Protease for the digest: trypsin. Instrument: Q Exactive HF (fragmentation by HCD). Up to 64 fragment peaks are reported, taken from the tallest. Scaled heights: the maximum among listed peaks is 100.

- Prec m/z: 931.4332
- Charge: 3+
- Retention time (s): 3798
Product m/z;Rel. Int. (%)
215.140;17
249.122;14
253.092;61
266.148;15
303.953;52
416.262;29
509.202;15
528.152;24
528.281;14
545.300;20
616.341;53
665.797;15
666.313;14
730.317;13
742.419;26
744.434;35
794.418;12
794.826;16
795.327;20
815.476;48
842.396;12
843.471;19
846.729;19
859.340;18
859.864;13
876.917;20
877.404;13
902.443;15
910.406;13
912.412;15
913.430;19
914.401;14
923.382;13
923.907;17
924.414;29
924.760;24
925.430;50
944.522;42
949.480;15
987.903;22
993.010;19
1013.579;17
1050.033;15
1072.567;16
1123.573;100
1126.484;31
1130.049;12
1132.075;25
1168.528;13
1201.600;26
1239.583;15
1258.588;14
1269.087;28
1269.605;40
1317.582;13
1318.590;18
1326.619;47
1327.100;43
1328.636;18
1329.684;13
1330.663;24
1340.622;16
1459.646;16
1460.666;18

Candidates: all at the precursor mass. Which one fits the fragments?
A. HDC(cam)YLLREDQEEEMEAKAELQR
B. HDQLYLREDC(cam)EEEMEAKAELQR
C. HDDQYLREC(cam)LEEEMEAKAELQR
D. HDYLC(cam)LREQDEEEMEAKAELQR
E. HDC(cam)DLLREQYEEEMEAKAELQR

Option E.

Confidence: probable, 90%
Peak assignments:
m/z 253.092: b2
m/z 416.262: y3
m/z 528.152: b4
m/z 528.281: y4-NH3
m/z 545.300: y4
m/z 616.341: y5
m/z 665.797: b10^2+
m/z 730.317: b11^2+
m/z 744.434: y6
m/z 794.826: b12^2+
m/z 795.327: b12^2+ iso1
m/z 815.476: y7
m/z 877.404: y14^2+
m/z 910.406: b7
m/z 925.430: p-H2O^3+
m/z 944.522: y8
m/z 1459.646: b11